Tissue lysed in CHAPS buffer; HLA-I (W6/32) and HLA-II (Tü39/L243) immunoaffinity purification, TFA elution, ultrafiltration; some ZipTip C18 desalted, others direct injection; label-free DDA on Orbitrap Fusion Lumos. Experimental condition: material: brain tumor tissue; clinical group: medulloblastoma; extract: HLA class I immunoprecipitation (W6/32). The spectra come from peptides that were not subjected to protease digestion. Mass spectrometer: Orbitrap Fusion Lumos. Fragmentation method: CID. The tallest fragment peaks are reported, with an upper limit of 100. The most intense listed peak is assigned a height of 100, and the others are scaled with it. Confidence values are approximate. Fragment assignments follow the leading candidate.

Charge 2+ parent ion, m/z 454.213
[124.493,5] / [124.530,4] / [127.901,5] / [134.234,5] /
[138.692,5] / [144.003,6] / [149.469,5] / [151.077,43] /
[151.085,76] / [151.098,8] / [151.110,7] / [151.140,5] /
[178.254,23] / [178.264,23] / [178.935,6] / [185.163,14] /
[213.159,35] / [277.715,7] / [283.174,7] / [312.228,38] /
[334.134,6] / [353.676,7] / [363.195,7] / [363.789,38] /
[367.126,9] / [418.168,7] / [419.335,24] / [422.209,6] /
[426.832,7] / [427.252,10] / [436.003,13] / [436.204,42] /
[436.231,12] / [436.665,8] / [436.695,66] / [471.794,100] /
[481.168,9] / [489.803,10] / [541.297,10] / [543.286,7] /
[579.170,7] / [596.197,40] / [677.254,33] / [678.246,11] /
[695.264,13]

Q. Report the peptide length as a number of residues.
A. It contains 9 residues.

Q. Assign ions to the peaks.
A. 367.126 [y4]; 481.168 [y5]; 596.197 [y6]; 695.264 [y7]; 213.159 [b2]; 312.228 [b3]; 427.252 [b4]; 541.297 [b5]; 579.170 [y6-NH3]; 677.254 [y7-H2O]; 678.246 [y7-NH3]; 185.163 [a2]

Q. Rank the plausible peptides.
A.
#1 LVVDNGSGM[Oxidation], almost certain